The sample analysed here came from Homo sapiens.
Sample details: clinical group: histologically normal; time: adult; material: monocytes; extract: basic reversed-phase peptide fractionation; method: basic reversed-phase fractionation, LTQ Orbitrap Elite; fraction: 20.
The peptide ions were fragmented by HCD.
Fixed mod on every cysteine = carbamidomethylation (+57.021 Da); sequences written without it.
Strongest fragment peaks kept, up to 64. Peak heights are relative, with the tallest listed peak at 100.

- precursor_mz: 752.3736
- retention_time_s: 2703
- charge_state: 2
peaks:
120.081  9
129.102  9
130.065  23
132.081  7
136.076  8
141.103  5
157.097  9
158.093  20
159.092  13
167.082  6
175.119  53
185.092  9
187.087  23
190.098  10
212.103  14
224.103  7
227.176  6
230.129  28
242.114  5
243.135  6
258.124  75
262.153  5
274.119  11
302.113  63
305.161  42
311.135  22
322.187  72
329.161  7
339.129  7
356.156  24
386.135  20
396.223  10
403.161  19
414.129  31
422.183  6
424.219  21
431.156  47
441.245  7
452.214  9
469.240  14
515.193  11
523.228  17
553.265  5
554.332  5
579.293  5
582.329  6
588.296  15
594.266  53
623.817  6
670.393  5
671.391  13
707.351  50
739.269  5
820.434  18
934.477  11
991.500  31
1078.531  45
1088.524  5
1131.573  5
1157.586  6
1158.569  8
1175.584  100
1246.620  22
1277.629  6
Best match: AWAPSGNLLATCSR - 0.99
Mods: only the fixed ones; Monoisotopic mass: 1502.7300 Da; Protein: Probable cytosolic iron-sulfur protein assembly protein CIAO1 (CIAO1, O76071); Protein's organism: Homo sapiens
Marked peaks:
157.10 int PS-CO
158.09 y1-NH3
159.09 imm. W
167.08 int PS-H2O
175.12 y1
185.09 int PS
224.10 int PSG-H2O
227.18 int LL
230.13 a2
242.11 int PSG
258.12 b2
262.15 y2
329.16 b3
356.16 int PSGN
422.18 y3
469.24 int PSGNL
523.23 y4
579.29 y11-H2O²⁺
582.33 int PSGNLL
588.30 y11²⁺
594.27 y5
623.82 y12²⁺
707.35 y6
820.43 y7
934.48 y8
991.50 y9
1078.53 y10
1175.58 y11
1246.62 y12